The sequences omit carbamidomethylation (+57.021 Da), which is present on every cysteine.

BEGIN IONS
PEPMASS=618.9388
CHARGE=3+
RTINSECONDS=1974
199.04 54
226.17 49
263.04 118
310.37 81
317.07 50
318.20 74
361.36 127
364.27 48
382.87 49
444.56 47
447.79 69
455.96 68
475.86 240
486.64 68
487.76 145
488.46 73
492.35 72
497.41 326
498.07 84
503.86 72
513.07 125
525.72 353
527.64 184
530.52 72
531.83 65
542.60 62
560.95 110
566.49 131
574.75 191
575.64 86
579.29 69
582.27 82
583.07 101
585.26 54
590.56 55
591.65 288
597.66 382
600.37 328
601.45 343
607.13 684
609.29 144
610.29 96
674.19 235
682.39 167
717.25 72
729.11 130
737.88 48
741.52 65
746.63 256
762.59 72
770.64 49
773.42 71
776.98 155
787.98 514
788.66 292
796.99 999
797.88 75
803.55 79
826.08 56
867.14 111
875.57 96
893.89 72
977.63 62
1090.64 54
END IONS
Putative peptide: DM[+15.9949]TQQDFAEHFDLNK (prob. 99%)
Chemical formula: C79H115N21O29S; Explained intensity: 31%; Backbone bonds with an ion: 6 of 14; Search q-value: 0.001; Taxon: Acetobacterium wieringae; Observed mass: 1853.795 Da
Annotation:
263.04: b2
364.27: b3
498.07: y12^3+
560.95: y9^2+
601.45: b10-H2O^2+
609.29: y10-H2O^2+
682.39: y11^2+
717.25: b6-H2O
741.52: b12^2+
746.63: y12^2+
773.42: y6
787.98: y13-H2O^2+
796.99: y13^2+

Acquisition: The study's record names Acetobacterium wieringae and Anaerotignum neopropionicum DSM 3847. Experimental condition: strain: Acetobacterium wieringae strain JM + Anaerotignum neopropionicum DSM 3847; material: cell pellet; treatment: carbon monoxide with 20 mM acetate; medium: basal medium with 1 mM formate, 0.1 g/L yeast extract, 20 mM acetate, CO/N2/CO2 (50:30:20) headspace; time: day 15; extract: SDS lysate, in-gel trypsin digest; fraction: gel slice 4. Proteins were cut into peptides with trypsin. Measured on LTQ Orbitrap (CID). Expect fragment mass errors of up to 0.5 m/z.